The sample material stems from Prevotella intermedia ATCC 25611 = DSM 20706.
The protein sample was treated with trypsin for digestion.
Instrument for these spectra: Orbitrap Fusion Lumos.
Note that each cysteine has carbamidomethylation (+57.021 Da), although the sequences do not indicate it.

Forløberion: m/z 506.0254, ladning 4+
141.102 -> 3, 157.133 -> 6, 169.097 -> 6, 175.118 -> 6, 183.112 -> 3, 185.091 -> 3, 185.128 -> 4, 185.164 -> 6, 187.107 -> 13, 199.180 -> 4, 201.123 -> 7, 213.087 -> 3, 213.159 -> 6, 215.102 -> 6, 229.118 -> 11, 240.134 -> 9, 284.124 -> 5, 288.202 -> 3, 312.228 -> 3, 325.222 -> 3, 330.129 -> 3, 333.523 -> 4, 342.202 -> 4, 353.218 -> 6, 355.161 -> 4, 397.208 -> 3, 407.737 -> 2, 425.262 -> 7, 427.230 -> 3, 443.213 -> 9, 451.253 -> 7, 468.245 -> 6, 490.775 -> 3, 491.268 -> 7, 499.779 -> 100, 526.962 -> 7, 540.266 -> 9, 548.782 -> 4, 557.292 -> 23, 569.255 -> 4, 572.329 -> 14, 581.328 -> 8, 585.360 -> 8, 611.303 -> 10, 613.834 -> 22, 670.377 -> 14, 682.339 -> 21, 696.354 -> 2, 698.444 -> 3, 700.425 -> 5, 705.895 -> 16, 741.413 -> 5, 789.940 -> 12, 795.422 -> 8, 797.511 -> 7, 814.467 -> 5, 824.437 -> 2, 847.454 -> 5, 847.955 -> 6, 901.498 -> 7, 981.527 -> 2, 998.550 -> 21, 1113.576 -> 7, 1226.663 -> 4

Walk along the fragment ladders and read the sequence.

Taking the precursor at m/z 506.0254 with its charge of 4+, we get a neutral mass of 2020.072 Da.

y-ion ladder, read starting at the C-terminus, from H2O plus a proton (19.018):
y1 175.118: +156.100 = R
y2 288.202: +113.084 = L/I
y3 425.262: +137.060 = H
y4 572.329: +147.067 = F
y5 700.425: +128.096 = K
y6 814.467: +114.042 = N
y7 901.498: +87.031 = S
y8 998.550: +97.052 = P
y9 1113.576: +115.026 = D
y10 1226.663: +113.087 = L/I
Last y ion to whole peptide (MH+): 794.42 = an open gap

b ions: N-terminus first, starting mass one proton (1.007):
b2 229.118: +228.111 = maybe D + L/I, or E + V, or M + P; order not shown
b4 443.213: +214.095 = maybe D + V; order not shown
b5 540.266: +97.053 = P
b6 611.303: +71.037 = A
b7 682.339: +71.036 = A
b8 795.422: +113.083 = L/I

Partial sequence: [228.111][214.095]PAALLDPSNKFHLR. L stands for leucine or isoleucine, which have the same mass.

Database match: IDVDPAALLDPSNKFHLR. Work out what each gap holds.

- ID: calculated 228.111, observed 228.111
- VD: calculated 214.095, observed 214.095
Total: 2020.074 Da calculated, 2020.072 Da from the precursor.

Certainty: 99%
Peak labels: 141.102 = int PA-CO, 157.133 = int AL-CO, 169.097 = int PA, 175.118 = y1, 185.091 = int PS, 185.128 = int AL, 187.107 = int DV-CO, 201.123 = a2, 213.087 = int DP, 215.102 = int DV, 229.118 = b2, 240.134 = int PAA, 284.124 = int DPA, 288.202 = y2, 330.129 = int DVD, 333.523 = y8+++, 342.202 = y5-NH3++, 353.218 = int PAAL, 355.161 = int DPAA, 407.737 = y6++, 425.262 = y3, 427.230 = int PSNK, 443.213 = b4, 451.253 = y7++, 490.775 = y8-H2O++, 491.268 = y8-NH3++, 499.779 = y8++, 526.962 = y14+++, 540.266 = b5, 548.782 = y9-NH3++, 557.292 = y9++, 572.329 = y4, 581.328 = int PAALLD, 611.303 = b6, 613.834 = y10++, 670.377 = y11++, 682.339 = b7, 700.425 = y5, 705.895 = y12++, 741.413 = y13++, 789.940 = y14++, 795.422 = b8, 814.467 = y6, 847.454 = y15++, 847.955 = y15++ isotope, 901.498 = y7, 981.527 = y8-NH3, 998.550 = y8, 1113.576 = y9, 1226.663 = y10